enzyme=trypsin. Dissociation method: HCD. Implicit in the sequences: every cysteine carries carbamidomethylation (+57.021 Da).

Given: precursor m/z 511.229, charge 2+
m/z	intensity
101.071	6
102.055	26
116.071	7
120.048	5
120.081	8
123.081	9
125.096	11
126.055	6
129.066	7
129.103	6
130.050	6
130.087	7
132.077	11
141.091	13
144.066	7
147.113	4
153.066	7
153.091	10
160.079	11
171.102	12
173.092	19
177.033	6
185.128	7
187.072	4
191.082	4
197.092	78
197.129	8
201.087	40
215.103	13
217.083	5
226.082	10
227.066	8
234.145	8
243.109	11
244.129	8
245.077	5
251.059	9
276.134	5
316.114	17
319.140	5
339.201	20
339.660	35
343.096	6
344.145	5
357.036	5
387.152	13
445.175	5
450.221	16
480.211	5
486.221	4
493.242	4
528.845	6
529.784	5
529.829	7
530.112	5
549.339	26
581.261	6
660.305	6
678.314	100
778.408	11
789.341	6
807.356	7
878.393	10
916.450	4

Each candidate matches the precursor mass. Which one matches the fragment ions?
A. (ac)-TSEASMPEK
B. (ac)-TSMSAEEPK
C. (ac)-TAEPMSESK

Answer: C
Looking at matched b and y ions, we get 3 for A, 3 for B and 11 for C.

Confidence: almost certain
Peak assignments: 102.055 (E immonium); 116.071 (a1); 129.103 (y1-H2O); 130.087 (y1-NH3); 144.066 (b1); 147.113 (y1); 173.092 (int. AE-CO); 197.092 (b2-H2O); 201.087 (int. AE); 215.103 (b2); 217.083 (int. SE); 234.145 (y2); 339.660 (y6 2+); 344.145 (b3); 445.175 (int. EPMS); 450.221 (y4); 581.261 (y5); 660.305 (y6-H2O); 678.314 (y6); 789.341 (y7-H2O); 807.356 (y7); 878.393 (y8)